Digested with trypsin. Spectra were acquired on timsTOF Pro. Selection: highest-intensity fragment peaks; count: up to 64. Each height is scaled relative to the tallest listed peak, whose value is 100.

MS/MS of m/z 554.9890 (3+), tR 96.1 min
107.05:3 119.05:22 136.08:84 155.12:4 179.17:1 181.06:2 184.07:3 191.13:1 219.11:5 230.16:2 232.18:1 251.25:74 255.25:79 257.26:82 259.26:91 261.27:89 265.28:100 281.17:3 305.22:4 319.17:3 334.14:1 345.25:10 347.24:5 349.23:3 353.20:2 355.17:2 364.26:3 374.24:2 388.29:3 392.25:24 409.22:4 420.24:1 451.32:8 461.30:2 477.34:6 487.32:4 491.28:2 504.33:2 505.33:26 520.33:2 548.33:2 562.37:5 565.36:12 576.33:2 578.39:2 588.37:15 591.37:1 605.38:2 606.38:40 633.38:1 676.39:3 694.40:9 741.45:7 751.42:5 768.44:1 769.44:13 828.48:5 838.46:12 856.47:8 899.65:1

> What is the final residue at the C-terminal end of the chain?
Lysine [K].

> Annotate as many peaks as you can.
451.32 y1 +K[TMTpro]
565.36 y2 +N
694.40 y3 +E
353.20 y6+++ +YSL
392.25 b1 +[TMTpro]-S
505.33 b2 +I
606.38 b3 +T
769.44 b4 +Y
856.47 b5 +S
548.33 y2-NH3
676.39 y3-H2O
487.32 b2-H2O
588.37 b3-H2O
751.42 b4-H2O
838.46 b5-H2O
477.34 a2
578.39 a3
741.45 a4
828.48 a5
136.08 imm(Y)

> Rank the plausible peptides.
[TMTpro]-SITYSLENK[TMTpro], 99%